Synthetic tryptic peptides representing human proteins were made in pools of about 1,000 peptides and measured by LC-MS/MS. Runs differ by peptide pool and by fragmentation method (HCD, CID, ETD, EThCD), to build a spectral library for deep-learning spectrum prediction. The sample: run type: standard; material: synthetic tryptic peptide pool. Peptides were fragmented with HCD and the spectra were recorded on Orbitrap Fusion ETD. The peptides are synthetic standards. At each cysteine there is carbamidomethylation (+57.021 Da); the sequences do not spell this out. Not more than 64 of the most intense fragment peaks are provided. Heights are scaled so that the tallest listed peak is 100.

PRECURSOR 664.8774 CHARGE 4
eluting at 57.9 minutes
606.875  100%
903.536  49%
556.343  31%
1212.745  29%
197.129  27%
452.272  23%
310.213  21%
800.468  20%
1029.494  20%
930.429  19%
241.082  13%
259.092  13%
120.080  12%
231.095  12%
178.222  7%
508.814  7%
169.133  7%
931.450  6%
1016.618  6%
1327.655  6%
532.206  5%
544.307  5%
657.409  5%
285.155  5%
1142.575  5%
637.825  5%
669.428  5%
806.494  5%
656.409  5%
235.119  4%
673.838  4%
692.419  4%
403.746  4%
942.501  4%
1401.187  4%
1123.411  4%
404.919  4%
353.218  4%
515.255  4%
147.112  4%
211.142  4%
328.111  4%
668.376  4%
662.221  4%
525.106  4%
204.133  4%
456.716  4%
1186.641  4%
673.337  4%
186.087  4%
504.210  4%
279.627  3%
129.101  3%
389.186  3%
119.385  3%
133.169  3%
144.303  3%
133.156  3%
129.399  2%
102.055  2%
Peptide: EESGFLREVLNAVPVLPHIPALAGK
Estimated confidence: 90%
Molecular formula: C122H198N32O34
Monoisotopic mass: 2655.4748 Da
Bonds covered: 11 of 24
Neutral mass: 2655.480 Da
What each peak is: 102.055 a(1), 120.080 imm(F), 129.101 y(1)-H2O, 147.112 y(1), 169.133 internal VP-CO, 186.087 internal NA, 197.129 internal VP, 204.133 y(2), 211.142 internal LP, 231.095 a(2), 235.119 internal PH, 241.082 b(2)-H2O, 259.092 b(2), 285.155 internal NAV, 310.213 internal PVL, 328.111 b(3)-H2O, 353.218 internal PALA, 403.746 y(8)++, 404.919 y(12)+++, 452.272 y(9)++, 508.814 y(10)++, 515.255 b(9)-H2O++, 532.206 b(5)-H2O, 556.343 y(6), 606.875 y(12)++, 637.825 b(11)++, 656.409 y(13)++, 657.409 internal PVLPHI, 669.428 y(7), 673.337 b(12)++, 673.838 b(12)++ M+1, 903.536 y(9), 930.429 b(8)-H2O, 1016.618 y(10), 1029.494 b(9)-H2O, 1142.575 b(10)-H2O, 1212.745 y(12), 1327.655 b(12)-H2O